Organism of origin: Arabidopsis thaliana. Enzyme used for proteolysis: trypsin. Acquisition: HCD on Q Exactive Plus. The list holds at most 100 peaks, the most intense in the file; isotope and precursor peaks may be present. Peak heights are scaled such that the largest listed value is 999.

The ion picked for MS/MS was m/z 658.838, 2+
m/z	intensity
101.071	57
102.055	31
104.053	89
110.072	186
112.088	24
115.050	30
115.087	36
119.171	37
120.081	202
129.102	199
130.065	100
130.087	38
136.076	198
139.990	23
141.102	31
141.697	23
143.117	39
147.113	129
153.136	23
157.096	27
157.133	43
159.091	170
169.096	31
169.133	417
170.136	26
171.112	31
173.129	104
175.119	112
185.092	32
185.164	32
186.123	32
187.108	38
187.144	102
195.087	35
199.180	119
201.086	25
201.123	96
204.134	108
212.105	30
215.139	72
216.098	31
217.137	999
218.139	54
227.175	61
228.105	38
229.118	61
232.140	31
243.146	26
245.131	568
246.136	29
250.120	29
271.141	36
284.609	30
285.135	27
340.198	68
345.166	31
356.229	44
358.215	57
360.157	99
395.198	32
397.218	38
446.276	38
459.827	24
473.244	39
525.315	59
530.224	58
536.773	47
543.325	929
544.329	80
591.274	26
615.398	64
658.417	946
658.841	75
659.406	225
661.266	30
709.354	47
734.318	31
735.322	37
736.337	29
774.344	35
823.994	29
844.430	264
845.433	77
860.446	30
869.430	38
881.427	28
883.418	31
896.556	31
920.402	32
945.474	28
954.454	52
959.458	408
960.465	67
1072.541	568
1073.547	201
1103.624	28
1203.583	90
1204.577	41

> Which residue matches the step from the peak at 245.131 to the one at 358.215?
Gap of 113.084 observed, consistent with residue mass 113.084 for leucine or isoleucine (L/I).

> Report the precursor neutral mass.
It is 1315.661 Da, since (m/z − 1.00728) × 2 gives that value.

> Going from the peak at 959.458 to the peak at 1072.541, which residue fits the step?
Observed difference: 113.083. Matching residue: leucine or isoleucine (L/I). Residue mass: 113.084.

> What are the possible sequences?
IMLDWDPK(gg)GK - 99%

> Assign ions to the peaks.
a2 217.137
y4 543.325
y8 1072.541
b2 245.131
y7 959.458
y6 844.430
y8 13C 1073.547
y1-H2O 129.102
imm(W) 159.091
y1 147.113
y2 204.134
MLD internal 360.157
LD-CO internal 201.123
y9 1203.583
imm(M) 104.053
y4 13C 544.329
y6 13C 845.433
PK(gg) internal 340.198
y7 13C 960.465
LD internal 229.118
y4-H2O 525.315
LDWD internal 530.224
b3 358.215
a2 13C 218.139
y8^2 536.773
y9 13C 1204.577
b4 473.244
y1-NH3 130.087
PK(gg)G internal 397.218
y3 446.276
y2-NH3 187.108
b6 774.344
y2-H2O 186.123
b2 13C 246.136

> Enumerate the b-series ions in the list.
b2, b3, b4 and b6.

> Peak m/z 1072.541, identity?
Identity of m/z 1072.541: y8 - the last 8 residues (LDWDPKGK), charge 1+.

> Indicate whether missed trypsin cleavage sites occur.
The peptide contains none.

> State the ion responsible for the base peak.
The peak at m/z 217.137 belongs to a2, i.e. the first 2 residues (IM), charge 1+, minus CO.